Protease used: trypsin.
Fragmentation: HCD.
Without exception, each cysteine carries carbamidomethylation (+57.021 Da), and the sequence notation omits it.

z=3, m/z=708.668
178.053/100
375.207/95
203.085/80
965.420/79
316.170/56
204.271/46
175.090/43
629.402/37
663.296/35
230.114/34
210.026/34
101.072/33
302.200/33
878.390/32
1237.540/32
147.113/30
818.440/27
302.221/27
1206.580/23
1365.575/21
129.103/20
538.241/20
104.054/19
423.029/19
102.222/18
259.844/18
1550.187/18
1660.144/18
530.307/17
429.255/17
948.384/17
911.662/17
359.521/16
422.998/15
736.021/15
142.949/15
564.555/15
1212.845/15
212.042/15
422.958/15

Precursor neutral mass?
That works out to 2122.982 Da: (m/z − 1.00728) × 3.

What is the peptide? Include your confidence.
MALLTQTQGSQSSQCQPMK (confidence 0.99)

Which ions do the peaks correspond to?
mz,ion
147.113,y1
375.207,y3
663.296,y5
878.390,y7
965.420,y8
1237.540,y11
203.085,b2
316.170,b3
429.255,b4
530.307,b5
129.103,y1-H2O
948.384,y8-NH3
538.241,y9-H2O^2
175.090,a2
230.114,TQ internal
101.072,Imm-Q
104.054,Imm-M

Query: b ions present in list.
b2, b3, b4 and b5.

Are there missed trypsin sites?
No missed cleavages.

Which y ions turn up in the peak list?
y1, y3, y5, y7, y8 and y11.